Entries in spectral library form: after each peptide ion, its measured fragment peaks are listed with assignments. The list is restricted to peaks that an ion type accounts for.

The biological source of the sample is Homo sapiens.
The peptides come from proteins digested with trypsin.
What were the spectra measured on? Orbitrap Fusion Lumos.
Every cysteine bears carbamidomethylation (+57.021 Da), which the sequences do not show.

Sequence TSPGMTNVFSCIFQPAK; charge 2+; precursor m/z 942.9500
155.08 (19) <int. PG> | 161.09 (8) <a2+> | 169.10 (7) <int. PA> | 189.09 (6) <b2+> | 216.10 (10) <int. TN> | 286.12 (24) <int. PGM> | 315.20 (100) <y3+> | 387.17 (12) <int. PGMT> | 425.25 (13) <y4-H2O+> | 426.24 (15) <y4-NH3+>
443.26 (12) <y4+> | 501.21 (12) <int. PGMTN> | 590.33 (17) <y5+> | 600.28 (22) <int. PGMTNV> | 703.42 (9) <y6+> | 848.91 (44) <y15++> | 863.46 (8) <y7+> | 950.47 (40) <y8+> | 1097.55 (60) <y9+> | 1196.62 (19) <y10+>
1310.65 (31) <y11+> | 1411.70 (30) <y12+>
Conf.: high, 99%